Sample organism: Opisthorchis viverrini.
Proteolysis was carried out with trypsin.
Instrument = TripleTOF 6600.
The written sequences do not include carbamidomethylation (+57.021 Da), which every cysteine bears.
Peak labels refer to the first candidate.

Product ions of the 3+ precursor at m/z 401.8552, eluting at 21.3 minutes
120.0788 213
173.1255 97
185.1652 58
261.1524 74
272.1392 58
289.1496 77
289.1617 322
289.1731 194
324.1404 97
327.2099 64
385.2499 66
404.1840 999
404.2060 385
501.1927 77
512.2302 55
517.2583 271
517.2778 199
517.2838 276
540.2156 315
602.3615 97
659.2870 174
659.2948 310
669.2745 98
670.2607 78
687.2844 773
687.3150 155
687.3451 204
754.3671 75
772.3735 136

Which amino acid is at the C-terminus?
Arginine (R).

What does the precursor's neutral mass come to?
1202.544 Da [(m/z − 1.00728) × 3].

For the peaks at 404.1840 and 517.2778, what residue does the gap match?
The gap amounts to 113.0938; the matching residue is leucine or isoleucine (L/I) at residue mass 113.0841.

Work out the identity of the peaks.
mz,ion
404.1840,y3
687.2844,b5
289.1617,y2
540.2156,b4
120.0788,F immonium
517.2778,y4
659.2870,a5
669.2745,b5-H2O
324.1404,b2
272.1392,y2-NH3

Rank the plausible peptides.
{"WHSEFLDNR": "confident"}

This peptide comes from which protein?
Serpin domain-containing protein (T265_11935, A0A074YX56), residues 179 to 187.

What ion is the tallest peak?
The ion y3 gives the peak at m/z 404.1840; it corresponds to the last 3 residues (DNR), charge 1+.